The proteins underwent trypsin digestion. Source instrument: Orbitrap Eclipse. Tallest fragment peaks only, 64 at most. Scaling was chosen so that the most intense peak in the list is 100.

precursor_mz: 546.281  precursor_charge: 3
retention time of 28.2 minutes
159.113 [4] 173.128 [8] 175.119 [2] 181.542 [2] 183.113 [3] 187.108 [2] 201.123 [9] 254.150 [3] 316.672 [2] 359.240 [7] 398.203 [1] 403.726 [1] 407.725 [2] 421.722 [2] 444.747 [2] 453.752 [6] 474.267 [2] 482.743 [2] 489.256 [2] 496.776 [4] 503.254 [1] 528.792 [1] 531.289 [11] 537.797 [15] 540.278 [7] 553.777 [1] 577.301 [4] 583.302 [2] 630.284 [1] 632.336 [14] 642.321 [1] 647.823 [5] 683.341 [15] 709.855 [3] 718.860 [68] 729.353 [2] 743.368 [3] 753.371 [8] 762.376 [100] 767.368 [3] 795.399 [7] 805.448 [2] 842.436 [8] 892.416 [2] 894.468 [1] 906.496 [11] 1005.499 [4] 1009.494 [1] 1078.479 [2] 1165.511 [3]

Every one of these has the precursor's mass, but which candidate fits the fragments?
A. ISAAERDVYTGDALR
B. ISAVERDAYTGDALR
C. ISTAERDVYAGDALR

It's A: ISAAERDVYTGDALR.

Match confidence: 99%
Fragment assignments:
ion	m/z
a2	173.128
y1	175.119
b2-H2O	183.113
b2	201.123
b3-H2O	254.150
y6++	316.672
y3	359.240
y7++	398.203
b8++	421.722
y4	474.267
b9++	503.254
y5	531.289
precursor-H2O+++	540.278
b10++	553.777
y10++	583.302
y6	632.336
y11++	647.823
y12++	683.341
y13-H2O++	709.855
y13++	718.860
b7	743.368
y14-H2O++	753.371
y14++	762.376
y7	795.399
b8	842.436
y8	894.468
b9	1005.499
y9	1009.494